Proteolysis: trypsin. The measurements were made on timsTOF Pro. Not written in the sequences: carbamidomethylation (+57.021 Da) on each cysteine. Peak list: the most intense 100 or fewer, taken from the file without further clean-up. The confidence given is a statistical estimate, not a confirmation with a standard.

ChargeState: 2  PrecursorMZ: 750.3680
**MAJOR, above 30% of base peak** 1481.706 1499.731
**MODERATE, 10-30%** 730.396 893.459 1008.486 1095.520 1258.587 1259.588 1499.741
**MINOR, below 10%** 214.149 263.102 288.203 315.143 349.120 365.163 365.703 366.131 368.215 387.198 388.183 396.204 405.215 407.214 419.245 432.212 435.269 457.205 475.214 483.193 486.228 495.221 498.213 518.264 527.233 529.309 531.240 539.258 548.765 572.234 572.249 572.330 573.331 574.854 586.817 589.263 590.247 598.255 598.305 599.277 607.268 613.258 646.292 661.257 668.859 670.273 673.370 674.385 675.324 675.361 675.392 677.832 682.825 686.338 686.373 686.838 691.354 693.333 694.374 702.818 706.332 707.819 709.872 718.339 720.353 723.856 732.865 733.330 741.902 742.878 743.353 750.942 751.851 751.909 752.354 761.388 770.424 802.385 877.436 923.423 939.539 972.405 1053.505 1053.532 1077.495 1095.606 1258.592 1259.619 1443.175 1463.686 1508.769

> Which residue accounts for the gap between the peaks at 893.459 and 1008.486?
The peaks are 115.027 apart, matching aspartate (D) with residue mass 115.027.

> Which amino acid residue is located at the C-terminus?
Arginine (R).

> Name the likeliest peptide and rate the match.
QLYSDYGTHFIR
Probability: 0.99
Other possibilities: none

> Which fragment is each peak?
288.203 is y2, 365.703 is y6²⁺, 366.131 is internal YSD, 387.198 is b3-H2O, 388.183 is b3-NH3, 405.215 is b3, 435.269 is y3, 475.214 is b4-NH3, 539.258 is y9-H2O²⁺, 572.330 is y4, 573.331 is y4 13C, 589.263 is b5-H2O, 590.247 is b5-NH3, 598.255 is b10-NH3²⁺, 607.268 is b5, 673.370 is y5, 677.832 is y11-NH3²⁺, 686.338 is y11²⁺, 686.838 is y11²⁺ 13C, 730.396 is y6, 893.459 is y7, 1008.486 is y8, 1077.495 is y9-H2O, 1095.520 is y9, 1258.587 is y10, 1259.588 is y10 13C, 1499.731 is precursor

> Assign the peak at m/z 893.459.
The peak at m/z 893.459 is the ion y7, which here means the last 7 residues (YGTHFIR), charge 1+.

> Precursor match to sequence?
The mass error is +0.6 ppm, as the calculated m/z is 750.3675.

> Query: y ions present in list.
y2, y3, y4, y5, y6, y7, y8, y9, y10 and y11.